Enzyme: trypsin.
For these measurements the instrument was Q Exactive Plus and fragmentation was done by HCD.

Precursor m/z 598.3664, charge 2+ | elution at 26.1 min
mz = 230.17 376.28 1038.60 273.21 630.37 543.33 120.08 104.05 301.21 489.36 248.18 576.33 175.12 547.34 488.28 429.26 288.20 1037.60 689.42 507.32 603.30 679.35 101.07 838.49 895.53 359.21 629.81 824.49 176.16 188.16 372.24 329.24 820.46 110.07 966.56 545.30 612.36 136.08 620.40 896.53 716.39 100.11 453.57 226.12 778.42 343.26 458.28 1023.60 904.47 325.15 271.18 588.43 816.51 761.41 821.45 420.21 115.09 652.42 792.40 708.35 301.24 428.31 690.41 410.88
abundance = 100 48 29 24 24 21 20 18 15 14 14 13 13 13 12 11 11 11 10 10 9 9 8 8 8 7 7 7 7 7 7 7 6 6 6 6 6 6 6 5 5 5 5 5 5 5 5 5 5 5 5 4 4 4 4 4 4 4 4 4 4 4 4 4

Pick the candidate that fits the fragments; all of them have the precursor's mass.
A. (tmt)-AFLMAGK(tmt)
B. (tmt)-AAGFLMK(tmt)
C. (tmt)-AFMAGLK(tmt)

Answer: B
Tally of matched b and y ions: 4 for A, 11 for B and 5 for C.

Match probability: 0.99
Peak identities: 104.05 immonium M, 120.08 immonium F, 230.17 intact tag, 273.21 a1+, 301.21 b1+, 372.24 b2+, 376.28 y1+, 429.26 b3+, 507.32 y2+, 576.33 b4+, 620.40 y3+, 689.42 b5+, 820.46 b6+, 824.49 y5+, 895.53 y6+